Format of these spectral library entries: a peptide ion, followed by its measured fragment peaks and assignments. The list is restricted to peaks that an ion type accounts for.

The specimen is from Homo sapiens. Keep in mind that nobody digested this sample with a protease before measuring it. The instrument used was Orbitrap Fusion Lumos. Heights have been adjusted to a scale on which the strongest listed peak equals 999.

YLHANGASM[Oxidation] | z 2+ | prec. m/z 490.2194
[
  102.055	40 y1-CH4SO
  110.071	279 immonium H
  136.075	199 immonium Y
  166.053	974 y1
  189.086	276 y2-CH4SO
  235.074	270 y2-H2O
  249.159	164 a2
  253.085	999 y2
  343.138	117 y7-H2O++
  380.167	66 HANG internal
  414.212	480 b3
  485.250	246 b4
  599.292	82 b5
  639.290	93 b6-NH3
  656.313	99 b6
  699.359	118 a7
  727.356	652 b7
  796.372	152 b8-H2O
]
Assignment confidence: 0.99

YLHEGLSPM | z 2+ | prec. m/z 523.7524
[
  110.071	79 immonium H
  136.076	146 immonium Y
  185.092	21 SP internal
  247.111	999 y2
  249.159	23 a2
  267.109	51 HE internal
  334.142	85 y3
  396.204	15 b3-H2O
  414.212	170 b3
  437.214	44 LHEG internal
  440.220	23 b8-H2O++
  449.230	20 b8++
  543.255	86 b4
  600.278	90 b5
  685.369	85 a6
  713.361	170 b6
  772.399	87 a7
  782.382	365 b7-H2O
  800.393	378 b7
]
Assignment confidence: 0.99